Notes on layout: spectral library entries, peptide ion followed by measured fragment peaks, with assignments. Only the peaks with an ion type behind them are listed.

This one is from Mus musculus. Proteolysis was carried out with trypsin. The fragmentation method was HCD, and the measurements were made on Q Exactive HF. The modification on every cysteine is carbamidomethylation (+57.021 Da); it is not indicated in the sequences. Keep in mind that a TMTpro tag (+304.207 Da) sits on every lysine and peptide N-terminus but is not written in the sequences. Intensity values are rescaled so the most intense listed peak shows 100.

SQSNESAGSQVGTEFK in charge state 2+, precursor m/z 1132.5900
305.215 52 cleaved tag
364.252 11 a1
392.247 50 b1
451.320 100 y1
492.311 13 a2
502.295 11 b2-H2O
520.306 28 b2
579.342 8 a3
589.327 11 b3-H2O
598.389 64 y2
607.337 21 b3
709.421 9 y3-H2O
721.381 34 b4
727.432 23 y3
822.428 15 a5
828.479 16 y4
850.424 54 b5
867.491 11 y5-H2O
885.501 64 y5
909.461 10 a6
919.444 14 b6-H2O
937.455 37 b6
984.569 26 y6
990.482 11 b7-H2O
1008.493 24 b7
1065.515 16 b8
1134.538 11 b9-H2O
1152.547 16 b9
1256.683 10 y9
1262.589 13 b10-H2O
1280.604 24 b10
1327.713 9 y10
1379.673 13 b11
Estimated probability: 99%